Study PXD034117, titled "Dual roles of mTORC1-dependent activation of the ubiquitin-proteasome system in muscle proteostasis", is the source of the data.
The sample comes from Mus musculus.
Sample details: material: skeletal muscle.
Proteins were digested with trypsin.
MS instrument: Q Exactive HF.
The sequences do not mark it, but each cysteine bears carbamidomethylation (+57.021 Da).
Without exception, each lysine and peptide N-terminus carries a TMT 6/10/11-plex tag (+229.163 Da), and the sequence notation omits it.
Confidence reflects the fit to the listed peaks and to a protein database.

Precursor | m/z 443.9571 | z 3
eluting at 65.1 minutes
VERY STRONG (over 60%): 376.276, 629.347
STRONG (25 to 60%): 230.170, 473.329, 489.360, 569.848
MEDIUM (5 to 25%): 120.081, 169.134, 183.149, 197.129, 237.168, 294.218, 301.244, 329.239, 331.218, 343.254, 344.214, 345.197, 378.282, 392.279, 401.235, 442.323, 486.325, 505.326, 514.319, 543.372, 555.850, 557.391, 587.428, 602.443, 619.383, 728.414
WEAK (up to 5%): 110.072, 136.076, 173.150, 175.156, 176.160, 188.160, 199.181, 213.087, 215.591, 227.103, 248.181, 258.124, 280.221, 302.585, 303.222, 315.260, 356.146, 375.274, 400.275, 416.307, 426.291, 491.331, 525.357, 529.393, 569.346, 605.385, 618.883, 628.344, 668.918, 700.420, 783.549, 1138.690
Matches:
1. NGLDVLLK (prob. 99%)
Elemental formula: C55[13C]8H110N12[15N]2O16
Monoisotopic mass: 1328.8433 Da
Bonds covered: 7 of 7
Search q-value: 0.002
Measured neutral mass: 1328.849 Da
Matched peaks:
- tag ion, 230.170
- b1, 344.214
- y1, 376.276
- b2, 401.235
- a3, 486.325
- y2, 489.360
- b3, 514.319
- y3, 602.443
- b4, 629.347
- a5, 700.420
- b5, 728.414